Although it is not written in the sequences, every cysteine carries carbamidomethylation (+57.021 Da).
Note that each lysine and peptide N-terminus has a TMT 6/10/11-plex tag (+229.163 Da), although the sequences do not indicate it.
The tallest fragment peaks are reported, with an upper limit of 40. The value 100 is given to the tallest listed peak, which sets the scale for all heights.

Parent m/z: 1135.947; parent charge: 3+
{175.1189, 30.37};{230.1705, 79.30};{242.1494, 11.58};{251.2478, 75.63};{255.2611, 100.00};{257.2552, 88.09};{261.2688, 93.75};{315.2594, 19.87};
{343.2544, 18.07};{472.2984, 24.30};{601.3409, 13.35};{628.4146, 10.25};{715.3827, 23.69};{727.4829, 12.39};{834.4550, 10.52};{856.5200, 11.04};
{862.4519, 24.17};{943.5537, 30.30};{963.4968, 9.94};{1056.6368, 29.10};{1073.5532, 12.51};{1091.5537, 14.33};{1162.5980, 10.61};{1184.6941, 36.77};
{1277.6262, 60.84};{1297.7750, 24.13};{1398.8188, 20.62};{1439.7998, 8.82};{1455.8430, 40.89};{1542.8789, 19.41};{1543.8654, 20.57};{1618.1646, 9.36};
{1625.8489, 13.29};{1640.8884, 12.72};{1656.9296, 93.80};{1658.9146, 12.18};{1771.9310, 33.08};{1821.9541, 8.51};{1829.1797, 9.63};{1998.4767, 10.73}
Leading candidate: IEENFTQADKDNSGTLQLSEVIQVLR
Estimated probability: 99%
PTMs: only the fixed ones
Chemical formula: C142[13C]8H247N37[15N]2O50
Theoretical neutral mass: 3404.8193 Da
Intensity explained: 61%
Cleavages seen: 22 of 25
From protein: Sulfhydryl light chain (MGAL_10B035165, A0A8B6BHU6)
Organism: Mytilus galloprovincialis
Measured neutral mass: 3404.819 Da
Order taken from the database: I22-L25
Ion assignments:
{175.1189, 30.37} <y1>;{230.1705, 79.30} <whole tag>;{242.1494, 11.58} <int(LQ)>;{251.2478, 75.63} <unassigned>;{255.2611, 100.00} <unassigned>;{257.2552, 88.09} <unassigned>;{261.2688, 93.75} <unassigned>;{315.2594, 19.87} <a1>;
{343.2544, 18.07} <b1>;{472.2984, 24.30} <b2>;{601.3409, 13.35} <b3>;{628.4146, 10.25} <y5>;{715.3827, 23.69} <b4>;{727.4829, 12.39} <y6>;{834.4550, 10.52} <a5>;{856.5200, 11.04} <y7>;
{862.4519, 24.17} <b5>;{943.5537, 30.30} <y8>;{963.4968, 9.94} <b6>;{1056.6368, 29.10} <y9>;{1073.5532, 12.51} <b7-H2O>;{1091.5537, 14.33} <b7>;{1162.5980, 10.61} <b8>;{1184.6941, 36.77} <y10>;
{1277.6262, 60.84} <b9>;{1297.7750, 24.13} <y11>;{1398.8188, 20.62} <y12>;{1439.7998, 8.82} <unassigned>;{1455.8430, 40.89} <y13>;{1542.8789, 19.41} <y14>;{1543.8654, 20.57} <unassigned>;{1618.1646, 9.36} <unassigned>;
{1625.8489, 13.29} <unassigned>;{1640.8884, 12.72} <unassigned>;{1656.9296, 93.80} <y15>;{1658.9146, 12.18} <unassigned>;{1771.9310, 33.08} <y16>;{1821.9541, 8.51} <unassigned>;{1829.1797, 9.63} <unassigned>;{1998.4767, 10.73} <unassigned>

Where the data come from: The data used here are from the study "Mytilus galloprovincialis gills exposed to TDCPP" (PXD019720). Organism: Mytilus galloprovincialis. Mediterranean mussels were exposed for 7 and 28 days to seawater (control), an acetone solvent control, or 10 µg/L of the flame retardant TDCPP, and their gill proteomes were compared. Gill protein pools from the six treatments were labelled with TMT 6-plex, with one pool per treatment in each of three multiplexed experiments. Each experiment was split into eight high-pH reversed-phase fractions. Recorded for this sample: run type: fraction series; material: gills; mixed conditions: control, solvent control (acetone) and TDCPP 10 µg/L at 7 and 28 days; extract: high pH reversed-phase peptide fraction; fraction: fraction 5. Proteolysis was carried out with trypsin. Instrument of acquisition: LTQ Orbitrap Elite.